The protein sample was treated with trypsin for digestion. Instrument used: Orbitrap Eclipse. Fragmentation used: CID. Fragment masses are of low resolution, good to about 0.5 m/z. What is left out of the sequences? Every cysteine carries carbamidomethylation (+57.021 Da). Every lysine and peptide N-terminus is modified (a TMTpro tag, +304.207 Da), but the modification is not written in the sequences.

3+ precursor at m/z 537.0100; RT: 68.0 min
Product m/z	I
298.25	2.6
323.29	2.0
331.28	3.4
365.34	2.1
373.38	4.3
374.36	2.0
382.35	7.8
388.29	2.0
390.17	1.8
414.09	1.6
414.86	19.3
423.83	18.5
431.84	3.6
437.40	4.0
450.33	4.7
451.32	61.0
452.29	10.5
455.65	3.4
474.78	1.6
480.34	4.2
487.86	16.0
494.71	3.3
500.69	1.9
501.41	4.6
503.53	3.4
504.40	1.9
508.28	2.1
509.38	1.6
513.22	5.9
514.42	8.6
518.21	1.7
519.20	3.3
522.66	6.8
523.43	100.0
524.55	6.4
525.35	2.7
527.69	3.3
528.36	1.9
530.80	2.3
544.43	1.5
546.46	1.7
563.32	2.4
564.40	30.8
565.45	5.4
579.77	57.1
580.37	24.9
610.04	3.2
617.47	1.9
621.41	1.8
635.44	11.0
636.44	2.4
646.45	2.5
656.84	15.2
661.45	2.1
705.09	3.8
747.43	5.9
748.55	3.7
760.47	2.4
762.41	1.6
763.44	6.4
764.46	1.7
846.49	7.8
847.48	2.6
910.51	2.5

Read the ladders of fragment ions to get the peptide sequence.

The neutral mass calculated from the precursor m/z 537.0100 and charge 3+ is 1608.008 Da.

y series | from C-terminus | start H2O + H+ (19.018):
y1 451.32: +432.30 = K(+304.21)
y2 564.40: +113.08 = L/I
y3 635.44: +71.04 = A
y4 763.44: +128.00 = Q
Delta mass, final y ion to intact peptide (MH+): 845.58 = residues not identified by this step

b ladder, starting at 1.007 for a proton, read from the N-terminus:
b 646.45: +645.44 = residues not identified by this step
b 747.43: +100.98 = T
b 846.49: +99.06 = V

These steps get as far as {645.44}TVQALK, leaving the gaps open. I and L are not distinguished.

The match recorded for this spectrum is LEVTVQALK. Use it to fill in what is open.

(tmtpro)-LEV weighs 645.402, for the gap of 645.44.
Calculated mass 1608.011 Da; observed 1608.008 Da.

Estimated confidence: 99%
Peak labels:
382.35,y4 2+
414.86,b5-H2O 2+
423.83,b5 2+
431.84,y5 2+
451.32,y1
452.29,y1 M+1
487.86,b6 2+
514.42,b7-H2O 2+
523.43,b7 2+
564.40,y2
565.45,y2 M+1
579.77,b8 2+
635.44,y3
636.44,y3 M+1
646.45,b3
747.43,b4
748.55,b4 M+1
763.44,y4
764.46,y4 M+1
846.49,b5
847.48,b5 M+1